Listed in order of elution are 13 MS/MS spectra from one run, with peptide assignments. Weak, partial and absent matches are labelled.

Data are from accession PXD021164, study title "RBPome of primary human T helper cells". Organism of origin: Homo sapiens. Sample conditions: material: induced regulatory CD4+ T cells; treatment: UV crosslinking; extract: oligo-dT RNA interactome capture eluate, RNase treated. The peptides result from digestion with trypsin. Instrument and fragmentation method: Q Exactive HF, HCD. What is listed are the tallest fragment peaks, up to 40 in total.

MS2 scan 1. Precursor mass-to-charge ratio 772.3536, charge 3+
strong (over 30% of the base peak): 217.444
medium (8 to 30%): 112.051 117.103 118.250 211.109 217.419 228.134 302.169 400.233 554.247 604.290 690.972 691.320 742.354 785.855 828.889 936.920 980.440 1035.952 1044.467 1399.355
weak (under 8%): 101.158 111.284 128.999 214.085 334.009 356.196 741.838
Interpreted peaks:
y4	400.233
y11^2	604.290
y13^2	691.320
y14^2	741.838
y16^2	828.889
y18^2	936.920
y19^2	980.440
y20^2	1044.467
b2	228.134
b3	356.196
y20-17^2	1035.952
b2-17	211.109
Potential peptides:
1. VQQSSESSTSSPSQH(+57.02)EATPGAR, outside chance, 30%
2. VQQSSESSTSSPSQHE(+57.02)ATPGAR, outside chance, 5%
Too few site-determining ions to place the modification firmly.

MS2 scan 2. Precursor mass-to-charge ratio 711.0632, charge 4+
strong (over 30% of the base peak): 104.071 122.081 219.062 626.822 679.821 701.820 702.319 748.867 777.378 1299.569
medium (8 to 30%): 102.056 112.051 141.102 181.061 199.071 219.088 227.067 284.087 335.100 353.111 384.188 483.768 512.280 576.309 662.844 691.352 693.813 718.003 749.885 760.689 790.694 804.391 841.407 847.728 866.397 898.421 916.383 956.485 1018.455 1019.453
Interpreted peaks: -
Potential peptides: unknown

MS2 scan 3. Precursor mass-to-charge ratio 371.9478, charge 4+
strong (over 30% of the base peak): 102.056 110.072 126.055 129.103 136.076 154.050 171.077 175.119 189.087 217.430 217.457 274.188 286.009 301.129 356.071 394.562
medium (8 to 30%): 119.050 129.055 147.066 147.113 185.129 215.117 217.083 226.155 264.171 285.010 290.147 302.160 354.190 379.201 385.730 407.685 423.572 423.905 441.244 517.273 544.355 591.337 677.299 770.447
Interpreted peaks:
y1	147.113
y4	544.355
y6	770.447
y6^2	385.730
y9^2	591.337
y9^3	394.562
y10^3	423.572
b2	217.083
y1-18	129.103
y4-17^2	264.171
a2	189.087
imm. E	102.056
y10^3+i	423.905
Potential peptides:
1. SESPKE(+57.02)PEQLRK, outside chance, 30%

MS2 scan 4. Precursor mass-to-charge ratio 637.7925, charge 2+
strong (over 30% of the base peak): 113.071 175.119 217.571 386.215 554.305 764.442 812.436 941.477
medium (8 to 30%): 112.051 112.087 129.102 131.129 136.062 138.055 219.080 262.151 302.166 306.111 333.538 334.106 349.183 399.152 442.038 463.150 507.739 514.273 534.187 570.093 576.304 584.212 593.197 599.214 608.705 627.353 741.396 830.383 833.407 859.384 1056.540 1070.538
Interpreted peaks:
y1	175.119
y3	386.215
y4	514.273
y5	627.353
y6	741.396
y7	812.436
y8	941.477
b2	334.106
b3	463.150
b4	534.187
b3-64	399.152
a2	306.111
imm. R-17	112.087
Potential peptides:
1. (+57.02)-M(+15.99)EEANIQPNR, favoured, 65%
2. M(+15.99)E(+57.02)EANIQPNR, outside chance, 10%
Too few site-determining ions to place the modification firmly.

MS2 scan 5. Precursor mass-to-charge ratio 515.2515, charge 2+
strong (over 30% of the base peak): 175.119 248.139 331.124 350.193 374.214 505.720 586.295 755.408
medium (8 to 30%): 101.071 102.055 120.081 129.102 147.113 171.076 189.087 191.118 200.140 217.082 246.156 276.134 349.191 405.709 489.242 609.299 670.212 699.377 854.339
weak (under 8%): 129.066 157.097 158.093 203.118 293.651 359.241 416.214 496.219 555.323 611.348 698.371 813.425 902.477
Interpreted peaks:
y1	175.119
y2	246.156
y3	374.214
y4	489.242
y5	586.295
y5^2	293.651
y6	699.377
y6^2	350.193
y7	813.425
b2	217.082
b3	331.124
y1-17	158.093
a2	189.087
imm. Q	101.071
Potential peptides:
1. TDNLPN(+0.98)QAR, probable, 95%

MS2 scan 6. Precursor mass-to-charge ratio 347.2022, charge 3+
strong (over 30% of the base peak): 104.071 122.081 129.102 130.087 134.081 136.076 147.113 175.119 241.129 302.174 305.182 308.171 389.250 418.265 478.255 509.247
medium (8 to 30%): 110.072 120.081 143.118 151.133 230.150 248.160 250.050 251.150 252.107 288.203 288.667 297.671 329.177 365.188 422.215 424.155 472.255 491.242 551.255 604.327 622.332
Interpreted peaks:
y1	147.113
y2	248.160
y3	305.182
y4	418.265
b2	308.171
b3	422.215
b4	509.247
b5	622.332
y1-18	129.102
y1-17	130.087
y2-18	230.150
b4-18	491.242
b5-18	604.327
a1	143.118
int HN	252.107
imm. H	110.072
Potential peptides:
1. (+57.02)-LHNSLIGTK, uncertain, 60%
2. LH(+57.02)NSLIGTK, outside chance, 10%
Too few site-determining ions to place the modification firmly.

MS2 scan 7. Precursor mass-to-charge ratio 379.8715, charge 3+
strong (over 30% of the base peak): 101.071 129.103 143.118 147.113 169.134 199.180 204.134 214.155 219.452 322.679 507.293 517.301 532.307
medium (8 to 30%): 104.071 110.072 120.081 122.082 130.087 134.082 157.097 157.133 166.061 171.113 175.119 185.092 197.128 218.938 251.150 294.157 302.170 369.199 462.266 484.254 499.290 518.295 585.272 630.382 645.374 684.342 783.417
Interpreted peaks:
y1	175.119
y2	369.199
y4	585.272
y5	684.342
y6	783.417
y7^3	294.157
y8^2	484.254
b2	171.113
a2	143.118
imm. H	110.072
Potential peptides:
1. GISPVVSEH(+57.02)R, favoured, 75%

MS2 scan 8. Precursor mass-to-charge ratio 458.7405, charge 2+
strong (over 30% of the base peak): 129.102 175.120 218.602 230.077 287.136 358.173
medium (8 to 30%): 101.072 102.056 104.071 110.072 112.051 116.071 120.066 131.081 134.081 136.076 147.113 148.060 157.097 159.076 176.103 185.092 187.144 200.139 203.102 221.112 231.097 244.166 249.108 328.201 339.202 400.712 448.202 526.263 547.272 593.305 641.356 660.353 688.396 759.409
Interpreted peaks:
y1	120.066
y2	221.112
b1	159.076
b2	287.136
b3	358.173
b5	526.263
y1-18	102.056
y2-18	203.102
a1	131.081
int APAV	339.202
imm. Q	101.072
Potential peptides:
1. (+57.02)-TQAPAVATT, probable, 90%

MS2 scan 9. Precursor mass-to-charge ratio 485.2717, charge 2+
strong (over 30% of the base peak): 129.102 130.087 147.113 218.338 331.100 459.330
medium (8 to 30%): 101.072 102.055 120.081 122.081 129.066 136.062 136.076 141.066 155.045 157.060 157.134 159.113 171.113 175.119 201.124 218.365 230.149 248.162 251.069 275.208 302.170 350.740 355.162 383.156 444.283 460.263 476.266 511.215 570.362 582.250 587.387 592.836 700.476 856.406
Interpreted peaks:
y1	147.113
y2	275.208
y4	459.330
y5	587.387
y6	700.476
y6^2	350.740
b2	155.045
b4	383.156
b5	511.215
b6	582.250
y1-18	129.102
y1-17	130.087
y5-17	570.362
a4	355.162
precursor-18^2	476.266
imm. Q	101.072
Potential peptides:
1. GD(-18.01)DLQAIKK, probable, 85%

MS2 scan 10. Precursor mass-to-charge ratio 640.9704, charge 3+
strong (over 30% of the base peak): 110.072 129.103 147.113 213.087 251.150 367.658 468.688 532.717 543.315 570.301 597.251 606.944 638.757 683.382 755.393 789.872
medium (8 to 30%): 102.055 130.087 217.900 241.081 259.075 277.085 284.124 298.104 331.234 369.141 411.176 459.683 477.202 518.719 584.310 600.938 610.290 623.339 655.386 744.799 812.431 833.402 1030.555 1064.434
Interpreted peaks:
y1	147.113
y7	833.402
b5	570.301
b6	683.382
b7	812.431
y1-18	129.103
y1-17	130.087
a6	655.386
imm. E	102.055
Potential peptides:
1. (+57.02)-RGDALIEM(+15.99)ESEQDVQK, outside chance, 25%
2. RGD(+57.02)ALIEM(+15.99)ESEQDVQK, outside chance, 10%
Too few site-determining ions to place the modification firmly.

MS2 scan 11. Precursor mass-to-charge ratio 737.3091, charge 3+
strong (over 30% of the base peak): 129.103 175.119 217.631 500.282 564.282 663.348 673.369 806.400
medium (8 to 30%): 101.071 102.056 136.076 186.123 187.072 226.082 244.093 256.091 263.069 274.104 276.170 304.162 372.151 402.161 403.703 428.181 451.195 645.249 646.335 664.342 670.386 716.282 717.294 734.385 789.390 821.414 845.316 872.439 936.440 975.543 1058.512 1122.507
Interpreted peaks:
y1	175.119
y2	304.162
y3	451.195
y4	564.282
y5	663.348
y6	734.385
y7	821.414
y8	936.440
y10	1122.507
b2	274.104
b3	402.161
b5	645.249
b6	716.282
b7	845.316
y4-64	500.282
y6-64	670.386
y8-64	872.439
y10-64	1058.512
b2-18	256.091
int QDQ	372.151
imm. Q	101.071
imm. E	102.056
Potential peptides:
1. (+57.02)-SEQDQAENEGEDSAVLM(+15.99)ER, favoured, 70%
2. SE(+57.02)QDQAENEGEDSAVLM(+15.99)ER, outside chance, 5%
Too few site-determining ions to place the modification firmly.

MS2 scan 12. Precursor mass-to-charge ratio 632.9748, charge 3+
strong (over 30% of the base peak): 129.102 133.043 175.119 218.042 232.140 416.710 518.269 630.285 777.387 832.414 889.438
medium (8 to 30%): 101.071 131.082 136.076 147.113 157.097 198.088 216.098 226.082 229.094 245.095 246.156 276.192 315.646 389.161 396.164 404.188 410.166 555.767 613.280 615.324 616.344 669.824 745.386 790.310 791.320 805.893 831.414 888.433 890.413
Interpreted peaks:
y1	147.113
y13^2	777.387
b2	216.098
y1-18	129.102
y13-64^2	745.386
y14-18^2	832.414
b2-18	198.088
a1	131.082
imm. Q	101.071
imm. Y	136.076
Potential peptides:
1. (+57.02)-TGQPM(+15.99)INLYTDRETGK, outside chance, 35%

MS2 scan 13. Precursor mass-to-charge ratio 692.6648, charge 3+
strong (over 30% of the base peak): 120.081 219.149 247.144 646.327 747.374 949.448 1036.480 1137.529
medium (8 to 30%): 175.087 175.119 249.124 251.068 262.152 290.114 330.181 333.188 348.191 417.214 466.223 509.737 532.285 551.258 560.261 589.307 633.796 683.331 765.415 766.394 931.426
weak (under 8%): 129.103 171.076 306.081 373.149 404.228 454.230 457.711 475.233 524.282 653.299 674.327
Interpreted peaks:
y4	454.230
y7	765.415
b6	653.299
b7	766.394
y1-18	129.103
Potential peptides:
1. TH(+57.02)SVNGITEEADPTIYSGK, outside chance, 20%
2. (+57.02)-THSVNGITEEADPTIYSGK, outside chance, 15%
Too few site-determining ions to place the modification firmly.